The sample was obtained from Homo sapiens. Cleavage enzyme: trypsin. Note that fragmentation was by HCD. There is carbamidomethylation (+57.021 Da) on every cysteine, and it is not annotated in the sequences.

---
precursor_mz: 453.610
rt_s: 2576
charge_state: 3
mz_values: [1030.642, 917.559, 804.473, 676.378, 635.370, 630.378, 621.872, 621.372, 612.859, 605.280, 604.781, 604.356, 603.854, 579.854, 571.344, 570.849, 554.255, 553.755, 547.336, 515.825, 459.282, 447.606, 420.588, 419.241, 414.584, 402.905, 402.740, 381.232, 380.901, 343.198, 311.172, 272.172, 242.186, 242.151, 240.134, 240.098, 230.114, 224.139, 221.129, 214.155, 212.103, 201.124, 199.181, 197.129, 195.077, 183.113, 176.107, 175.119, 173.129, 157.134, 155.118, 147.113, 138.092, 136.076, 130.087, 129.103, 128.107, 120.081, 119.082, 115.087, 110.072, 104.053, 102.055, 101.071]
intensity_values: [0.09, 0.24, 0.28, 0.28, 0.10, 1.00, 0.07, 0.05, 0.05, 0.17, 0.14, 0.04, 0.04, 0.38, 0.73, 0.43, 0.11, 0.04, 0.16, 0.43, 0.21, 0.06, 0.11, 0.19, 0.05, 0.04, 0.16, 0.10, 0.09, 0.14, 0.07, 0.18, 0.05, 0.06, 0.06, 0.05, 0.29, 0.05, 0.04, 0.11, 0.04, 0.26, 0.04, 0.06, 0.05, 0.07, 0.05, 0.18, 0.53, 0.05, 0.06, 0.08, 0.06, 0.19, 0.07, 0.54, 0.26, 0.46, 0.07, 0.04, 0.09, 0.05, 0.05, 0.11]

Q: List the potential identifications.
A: VTQILKEKFPR (99%)

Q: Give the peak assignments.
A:
y1 175.119
y2 272.172
y3 419.241
y4 547.336
y5 676.378
y6 804.473
y6++ 402.740
y7 917.559
y7++ 459.282
y8 1030.642
y8++ 515.825
y9++ 579.854
y10++ 630.378
y10+++ 420.588
b2 201.124
y9-H2O++ 570.849
y9-NH3++ 571.344
y10-H2O++ 621.372
b2-H2O 183.113
b3-H2O 311.172
a2 173.129
prec-H2O+++ 447.606
internal TQ-H2O 212.103
internal QI-CO 214.155
internal TQ 230.114
internal QI 242.151
internal LK 242.186
internal TQI 343.198
Imm-Q 101.071
Imm-E 102.055
Imm-F 120.081
y10-H2O++ 13C 621.872